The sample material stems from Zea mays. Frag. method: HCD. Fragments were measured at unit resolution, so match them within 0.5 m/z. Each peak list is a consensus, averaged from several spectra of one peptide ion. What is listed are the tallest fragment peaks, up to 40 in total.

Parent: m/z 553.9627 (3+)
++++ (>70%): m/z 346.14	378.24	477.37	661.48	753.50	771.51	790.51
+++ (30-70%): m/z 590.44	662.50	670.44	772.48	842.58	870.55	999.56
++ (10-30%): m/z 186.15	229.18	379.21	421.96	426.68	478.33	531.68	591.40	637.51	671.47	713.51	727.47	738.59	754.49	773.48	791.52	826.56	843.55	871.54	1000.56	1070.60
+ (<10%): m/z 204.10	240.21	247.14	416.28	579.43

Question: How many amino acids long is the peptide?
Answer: 15 amino acid residues.

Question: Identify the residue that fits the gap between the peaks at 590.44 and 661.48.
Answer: The gap is 71.04, which matches alanine (A), residue mass 71.04.

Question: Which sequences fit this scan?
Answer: SSLRPETVEALVC[Carbamidomethyl]AK
Confidence: 0.99

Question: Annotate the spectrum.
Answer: 378.24 [y(3)], 379.21 [y(3) M+1], 477.37 [y(4)], 478.33 [y(4) M+1], 590.44 [y(5)], 591.40 [y(5) M+1], 661.48 [y(6)], 662.50 [y(6) M+1], 670.44 [b(6)], 671.47 [b(6) M+1], 753.50 [b(7)-H2O], 754.49 [b(7)-H2O M+1], 771.51 [b(7)], 772.48 [b(7) M+1], 790.51 [y(7)], 791.52 [y(7) M+1], 870.55 [b(8)], 871.54 [b(8) M+1], 999.56 [b(9)], 1000.56 [b(9) M+1], 1070.60 [b(10)]

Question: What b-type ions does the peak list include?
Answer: b6, b7, b8, b9 and b10.